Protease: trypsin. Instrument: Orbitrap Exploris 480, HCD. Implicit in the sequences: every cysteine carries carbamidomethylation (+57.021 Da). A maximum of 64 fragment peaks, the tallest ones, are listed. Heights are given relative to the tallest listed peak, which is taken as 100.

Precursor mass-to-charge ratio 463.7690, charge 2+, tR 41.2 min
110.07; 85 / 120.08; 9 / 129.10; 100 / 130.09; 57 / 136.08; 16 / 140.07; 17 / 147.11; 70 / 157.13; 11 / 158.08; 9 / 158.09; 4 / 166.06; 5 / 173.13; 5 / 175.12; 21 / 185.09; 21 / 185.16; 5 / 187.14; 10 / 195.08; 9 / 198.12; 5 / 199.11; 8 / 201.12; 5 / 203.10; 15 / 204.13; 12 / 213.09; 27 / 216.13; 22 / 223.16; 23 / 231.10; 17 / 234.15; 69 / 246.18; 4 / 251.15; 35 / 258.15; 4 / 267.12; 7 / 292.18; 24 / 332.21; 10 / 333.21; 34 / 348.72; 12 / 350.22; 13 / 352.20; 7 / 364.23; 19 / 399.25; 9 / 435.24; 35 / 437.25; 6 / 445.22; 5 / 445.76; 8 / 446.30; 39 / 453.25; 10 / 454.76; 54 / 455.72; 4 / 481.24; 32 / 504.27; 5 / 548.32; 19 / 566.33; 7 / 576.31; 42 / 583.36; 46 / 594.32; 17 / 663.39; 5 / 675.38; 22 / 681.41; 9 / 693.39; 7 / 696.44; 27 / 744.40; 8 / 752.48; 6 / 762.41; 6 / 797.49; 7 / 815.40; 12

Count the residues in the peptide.
Number of residues: 8.

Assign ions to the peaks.
147.11 y1
234.15 y2
333.21 y3
446.30 y4
583.36 y5
292.18 y5++
696.44 y6
348.72 y6++
797.49 y7
399.25 y7++
231.10 b2
481.24 b4
594.32 b5
693.39 b6
129.10 y1-H2O
130.09 y1-NH3
216.13 y2-H2O
566.33 y5-NH3
213.09 b2-H2O
576.31 b5-H2O
675.38 b6-H2O
762.41 b7-H2O
203.10 a2
453.25 a4
454.76 prec-H2O++
223.16 internal-LH-CO
251.15 internal-LH
350.22 internal-HIV
352.20 internal-TLH
364.23 internal-LHI
437.25 internal-HIVS
110.07 Imm-H

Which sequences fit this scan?
  ETLHIVSK	99%

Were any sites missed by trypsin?
Missed cleavages: none.